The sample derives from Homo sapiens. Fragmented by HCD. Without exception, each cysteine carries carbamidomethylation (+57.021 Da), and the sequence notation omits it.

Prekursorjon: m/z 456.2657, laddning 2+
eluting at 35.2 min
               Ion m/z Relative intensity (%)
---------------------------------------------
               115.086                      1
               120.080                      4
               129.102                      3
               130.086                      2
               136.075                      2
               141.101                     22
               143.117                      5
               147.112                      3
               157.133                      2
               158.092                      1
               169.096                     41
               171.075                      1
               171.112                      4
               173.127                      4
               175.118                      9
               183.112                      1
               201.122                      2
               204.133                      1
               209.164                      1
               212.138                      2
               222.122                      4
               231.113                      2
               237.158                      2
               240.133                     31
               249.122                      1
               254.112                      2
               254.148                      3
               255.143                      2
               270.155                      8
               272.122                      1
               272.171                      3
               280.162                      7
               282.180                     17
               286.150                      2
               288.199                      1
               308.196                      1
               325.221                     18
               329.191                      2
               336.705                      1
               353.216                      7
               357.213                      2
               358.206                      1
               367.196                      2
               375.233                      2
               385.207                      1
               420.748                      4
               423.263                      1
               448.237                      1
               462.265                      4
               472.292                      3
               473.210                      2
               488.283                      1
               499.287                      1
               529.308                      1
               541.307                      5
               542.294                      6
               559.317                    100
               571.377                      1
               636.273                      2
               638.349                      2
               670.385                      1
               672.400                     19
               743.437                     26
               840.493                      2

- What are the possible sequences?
  1) APALPSSIR	very high

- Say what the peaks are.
  y1 175.118, y2 288.199, y3 375.233, y4 462.265, y5 559.317, y5(2+) 280.162, y6 672.400, y6(2+) 336.705, y7 743.437, y8 840.493, y8(2+) 420.748, b2 169.096, b3 240.133, b4 353.216, y1-17 158.092, y3-17 358.206, y5-18 541.307, y5-17 542.294, b3-18 222.122, a2 141.101, a3 212.138, a4 325.221, int. SI-28 173.127, int. SI-18 183.112, int. SI 201.122, int. PSS-18 254.112, int. PSS 272.122, int. PAL 282.180, int. LPSS 385.207

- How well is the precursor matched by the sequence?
  The theoretical m/z is 456.2691, which gives an error of -7.4 ppm.